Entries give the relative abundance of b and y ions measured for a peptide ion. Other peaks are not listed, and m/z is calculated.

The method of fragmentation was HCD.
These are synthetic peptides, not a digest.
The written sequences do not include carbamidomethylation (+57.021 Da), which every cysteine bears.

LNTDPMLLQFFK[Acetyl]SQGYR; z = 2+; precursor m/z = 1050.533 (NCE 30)
175.119(40) [y1],228.134(340) [b2],
329.182(50) [b3],395.204(190) [y3],
444.209(160) [b4],523.262(60) [y4],
610.294(340) [y5],672.302(150) [b6],
780.400(240) [y6],785.386(180) [b7],
828.932(420) [y13²⁺],898.470(70) [b8],
927.468(420) [y7],1074.537(609) [y8],
1202.595(999) [y9],1315.679(799) [y10],
1428.763(340) [y11],1559.804(60) [y12],
1656.857(559) [y13]

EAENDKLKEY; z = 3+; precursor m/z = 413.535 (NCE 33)
182.081(999) [y1],201.087(170) [b2],
311.124(80) [y2],340.703(130) [y5²⁺],
398.216(170) [y6²⁺],439.219(460) [y3],
455.237(410) [y7²⁺],464.740(60) [b8²⁺],
519.759(220) [y8²⁺],529.262(20) [b9²⁺],
552.303(350) [y4],555.277(120) [y9²⁺],
680.398(240) [y5],795.425(180) [y6],
909.468(80) [y7]

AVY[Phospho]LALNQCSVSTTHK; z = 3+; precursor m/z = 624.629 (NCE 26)
147.113(140) [y1],171.113(400) [b2],
284.172(90) [y2],336.687(30) [y6²⁺],
380.203(90) [y7²⁺],385.219(30) [y3],
414.142(370) [b3],460.219(160) [y8²⁺],
486.267(130) [y4],524.248(200) [y9²⁺],
527.227(280) [b4],573.299(629) [y5],
581.269(300) [y10²⁺],598.264(819) [b5],
637.812(240) [y11²⁺],672.367(290) [y6],
673.330(480) [y12²⁺],711.348(470) [b6],
729.872(320) [y13²⁺],759.400(809) [y7],
825.391(140) [b7],851.387(999) [y14²⁺],
919.430(609) [y8],953.449(100) [b8],
1047.489(190) [y9],1161.532(80) [y10]

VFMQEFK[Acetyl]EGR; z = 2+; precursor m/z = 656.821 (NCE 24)
175.119(40) [y1],232.140(190) [y2],
247.144(879) [b2],361.183(240) [y3],
378.185(140) [b3],468.233(160) [y7²⁺],
506.243(100) [b4],531.289(290) [y4],
533.753(999) [y8²⁺],607.287(350) [y9²⁺],
635.286(140) [b5],678.357(559) [y5],
782.354(50) [b6],807.400(729) [y6],
935.458(759) [y7],952.460(50) [b7],
1066.499(989) [y8],1081.502(40) [b8],
1213.567(90) [y9]

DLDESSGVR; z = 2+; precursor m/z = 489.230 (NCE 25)
175.119(30) [y1],229.118(340) [b2],
331.209(50) [y3],344.145(140) [b3],
375.175(20) [y7²⁺],418.241(110) [y4],
431.717(20) [y8²⁺],473.188(30) [b4],
505.273(320) [y5],634.315(270) [y6],
749.342(999) [y7]

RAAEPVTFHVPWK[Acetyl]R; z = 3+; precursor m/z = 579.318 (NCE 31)
175.119(40) [y1],263.143(20) [b5²⁺],
314.682(40) [y4²⁺],363.201(40) [b7²⁺],
428.225(90) [b4],432.746(30) [y6²⁺],
505.264(400) [b9²⁺],506.280(30) [y7²⁺],
525.278(20) [b5],531.304(30) [y3],
554.799(120) [b10²⁺],556.804(10) [y8²⁺],
624.346(80) [b6],628.357(999) [y4],
654.864(10) [y10²⁺],725.394(130) [b7],
727.425(210) [y5],864.484(110) [y6],
872.462(460) [b8],1009.521(30) [b9],
1011.552(40) [y7],1108.590(20) [b10],
1112.600(30) [y8]

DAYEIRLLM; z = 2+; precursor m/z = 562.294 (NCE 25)
150.058(410) [y1],187.071(320) [b2],
263.142(130) [y2],350.135(260) [b3],
374.685(130) [b6²⁺],376.226(20) [y3],
431.227(140) [b7²⁺],469.262(579) [y7²⁺],
479.177(190) [b4],487.769(30) [b8²⁺],
504.781(20) [y8²⁺],532.328(340) [y4],
592.261(20) [b5],645.412(819) [y5],
748.362(210) [b6],774.454(999) [y6],
861.446(599) [b7],937.518(659) [y7],
974.531(490) [b8]

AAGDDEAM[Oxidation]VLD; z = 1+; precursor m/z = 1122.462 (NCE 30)
143.081(60) [b2],200.103(30) [b3],
315.130(210) [b4],346.197(40) [y3],
430.157(280) [b5],493.233(160) [y4],
559.199(559) [b6],630.237(709) [b7],
777.272(999) [b8],876.340(529) [b9],
989.424(140) [b10]

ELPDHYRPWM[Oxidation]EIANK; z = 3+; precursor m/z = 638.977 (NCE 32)
147.113(593) [y1],243.134(220) [b2],
261.156(390) [y2],332.193(254) [y3],
445.277(119) [y4],454.221(102) [y7²⁺],
502.747(51) [y8²⁺],580.798(102) [y9²⁺],
592.273(51) [b5],662.329(407) [y10²⁺],
671.306(339) [b10²⁺],721.355(34) [y6],
730.859(542) [y11²⁺],735.827(102) [b11²⁺],
755.336(34) [b6],788.372(271) [y12²⁺],
792.369(85) [b12²⁺],827.888(102) [b13²⁺],
836.899(999) [y13²⁺],893.441(51) [y14²⁺],
907.434(34) [y7],1004.487(51) [y8],
1341.604(68) [b10]

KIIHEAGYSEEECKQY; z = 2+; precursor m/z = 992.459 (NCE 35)
182.081(138) [y1],242.186(276) [b2],
310.140(448) [y2],355.270(517) [b3],
438.235(758) [y3],492.329(930) [b4],
564.788(207) [b10²⁺],598.265(482) [y4],
621.372(965) [b5],629.309(310) [b11²⁺],
692.409(689) [b6],693.830(310) [b12²⁺],
727.308(138) [y5],749.430(241) [b7],
773.846(172) [b13²⁺],815.328(310) [y13²⁺],
837.893(448) [b14²⁺],901.923(999) [b15²⁺],
912.494(620) [b8],999.526(276) [b9],
1072.425(138) [y8],1128.568(448) [b10],
1257.611(344) [b11],1363.547(172) [y11],
1386.654(620) [b12]